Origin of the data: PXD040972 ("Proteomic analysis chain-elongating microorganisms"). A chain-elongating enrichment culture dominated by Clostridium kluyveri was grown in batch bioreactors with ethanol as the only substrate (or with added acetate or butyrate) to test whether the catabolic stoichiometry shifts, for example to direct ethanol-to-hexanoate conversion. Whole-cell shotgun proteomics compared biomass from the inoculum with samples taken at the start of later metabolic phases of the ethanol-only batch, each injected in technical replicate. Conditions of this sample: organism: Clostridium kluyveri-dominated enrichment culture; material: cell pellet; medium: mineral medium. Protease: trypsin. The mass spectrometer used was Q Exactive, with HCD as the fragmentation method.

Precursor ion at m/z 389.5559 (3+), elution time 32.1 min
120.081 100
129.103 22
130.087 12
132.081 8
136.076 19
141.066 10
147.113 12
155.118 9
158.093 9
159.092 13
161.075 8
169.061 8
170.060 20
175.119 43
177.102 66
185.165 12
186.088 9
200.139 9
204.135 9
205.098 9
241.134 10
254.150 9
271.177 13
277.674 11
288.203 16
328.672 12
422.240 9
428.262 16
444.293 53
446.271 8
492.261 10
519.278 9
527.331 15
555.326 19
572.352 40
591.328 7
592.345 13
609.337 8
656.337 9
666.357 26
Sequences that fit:
#1 ANIVIHDSIGK (probable)
Elemental formula: C51H87N15O16 | Monoisotopic mass: 1165.6455 Da | Precursor mass error: +0.3 ppm | Matched intensity: 17% | Bond coverage: 5 of 10 | Neutral mass: 1165.646 Da
Fragment matches: y1 (147.113), y2 (204.135), y5 (519.278), y6 (656.337), y6++ (328.672), b2 (186.088), y1-H2O (129.103), y1-NH3 (130.087), b2-NH3 (169.061), a2 (158.093), a3 (271.177)